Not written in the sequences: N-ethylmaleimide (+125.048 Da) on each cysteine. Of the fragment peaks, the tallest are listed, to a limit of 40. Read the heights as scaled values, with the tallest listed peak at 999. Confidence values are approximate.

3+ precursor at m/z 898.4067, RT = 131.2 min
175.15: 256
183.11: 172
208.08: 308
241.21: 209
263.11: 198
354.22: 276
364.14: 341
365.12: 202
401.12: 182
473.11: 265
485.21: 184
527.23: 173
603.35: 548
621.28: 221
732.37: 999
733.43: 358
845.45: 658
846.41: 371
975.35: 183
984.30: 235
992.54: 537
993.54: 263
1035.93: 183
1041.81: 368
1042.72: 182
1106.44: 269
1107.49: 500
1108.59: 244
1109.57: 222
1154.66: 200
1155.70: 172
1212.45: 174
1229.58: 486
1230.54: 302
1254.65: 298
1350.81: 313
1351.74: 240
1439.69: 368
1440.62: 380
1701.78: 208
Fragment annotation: y(1) at 175.15 | b(2)-NH3 at 208.08 | b(3) at 354.22 | y(4) at 603.35 | y(5) at 732.37 | y(5) isotope at 733.43 | y(6) at 845.45 | y(6) isotope at 846.41 | y(16)++ at 984.30 | y(7) at 992.54 | y(7) isotope at 993.54 | y(17)++ at 1041.81 | y(18)++ at 1106.44 | y(8) at 1107.49 | y(8) isotope at 1108.59 | b(11) at 1229.58 | b(11) isotope at 1230.54 | y(9) at 1254.65 | b(13) at 1439.69 | b(13) isotope at 1440.62 | b(15) at 1701.78
First choice: [Gln->pyro-Glu]-QLEEEDGSRDSPLFDFIESCLR
Conf.: 0.99
Modified residues: cyclisation to pyroglutamate on the N-terminus
Calculated mass: 2692.1963 Da
Mass error: +0.7 ppm
Matched intensity: 67%
Measured neutral mass: 2692.198 Da
Residues whose order the peaks leave open: Q1-E3, G7-S11, P12-L13, S19-L21

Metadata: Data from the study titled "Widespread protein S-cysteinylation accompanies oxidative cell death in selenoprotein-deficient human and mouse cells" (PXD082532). The study covers Homo sapiens and Mus musculus. Sample details: extract: in-gel tryptic digest. The peptides result from digestion with trypsin. These are HCD spectra acquired on Orbitrap Fusion Lumos. Fragments were measured at unit resolution, so match them within 0.5 m/z.